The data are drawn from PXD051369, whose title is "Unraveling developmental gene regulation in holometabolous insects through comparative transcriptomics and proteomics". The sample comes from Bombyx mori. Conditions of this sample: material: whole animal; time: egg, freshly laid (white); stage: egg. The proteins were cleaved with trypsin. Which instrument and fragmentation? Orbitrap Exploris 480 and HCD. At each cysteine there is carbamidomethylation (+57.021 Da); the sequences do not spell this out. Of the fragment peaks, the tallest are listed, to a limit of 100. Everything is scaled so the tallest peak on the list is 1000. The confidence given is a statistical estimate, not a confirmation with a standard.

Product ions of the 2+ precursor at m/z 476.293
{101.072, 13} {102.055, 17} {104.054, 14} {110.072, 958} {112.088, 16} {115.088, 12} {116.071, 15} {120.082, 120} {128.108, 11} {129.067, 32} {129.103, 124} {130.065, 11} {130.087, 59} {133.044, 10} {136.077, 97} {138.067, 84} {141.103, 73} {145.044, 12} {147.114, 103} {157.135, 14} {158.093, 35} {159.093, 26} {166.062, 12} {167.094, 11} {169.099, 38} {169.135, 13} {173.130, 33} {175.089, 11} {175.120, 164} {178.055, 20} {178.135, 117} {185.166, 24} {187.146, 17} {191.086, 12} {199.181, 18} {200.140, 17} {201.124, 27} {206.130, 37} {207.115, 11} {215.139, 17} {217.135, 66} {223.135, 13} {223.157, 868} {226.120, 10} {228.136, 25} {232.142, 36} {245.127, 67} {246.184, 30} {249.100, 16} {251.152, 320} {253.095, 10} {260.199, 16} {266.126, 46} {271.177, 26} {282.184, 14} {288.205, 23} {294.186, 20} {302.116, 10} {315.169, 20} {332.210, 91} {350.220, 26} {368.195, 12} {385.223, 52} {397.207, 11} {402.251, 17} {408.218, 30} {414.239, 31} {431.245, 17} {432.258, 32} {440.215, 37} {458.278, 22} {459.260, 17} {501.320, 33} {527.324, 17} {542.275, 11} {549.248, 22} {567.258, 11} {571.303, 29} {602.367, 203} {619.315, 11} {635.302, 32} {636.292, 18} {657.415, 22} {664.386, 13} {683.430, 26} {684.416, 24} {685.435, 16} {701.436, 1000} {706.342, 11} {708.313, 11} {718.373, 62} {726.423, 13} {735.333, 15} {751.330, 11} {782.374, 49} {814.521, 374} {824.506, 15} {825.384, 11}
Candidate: HIVTVNIR - high
Mods: none; Formula: C42H74N14O11; Calculated monoisotopic mass: 950.5661 Da; Explained intensity: 69%; Backbone bonds with an ion: 7 of 7; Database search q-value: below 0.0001; Precursor neutral mass: 950.571 Da
Interpreted peaks:
m/z 110.072: imm H
m/z 112.088: imm R-NH3
m/z 158.093: y(1)-NH3
m/z 173.130: internal VT-CO
m/z 175.120: y(1)
m/z 200.140: internal NI-CO
m/z 201.124: internal VT
m/z 217.135: b(4)-H2O(2+)
m/z 223.157: a(2)
m/z 228.136: internal NI
m/z 251.152: b(2)
m/z 271.177: y(2)-NH3
m/z 288.205: y(2)
m/z 315.169: internal TVN
m/z 332.210: b(3)-H2O
m/z 350.220: b(3)
m/z 385.223: y(3)-NH3
m/z 402.251: y(3)
m/z 414.239: internal VTVN
m/z 501.320: y(4)
m/z 602.367: y(5)
m/z 664.386: b(6)
m/z 683.430: y(6)-H2O
m/z 684.416: y(6)-NH3
m/z 701.436: y(6)
m/z 814.521: y(7)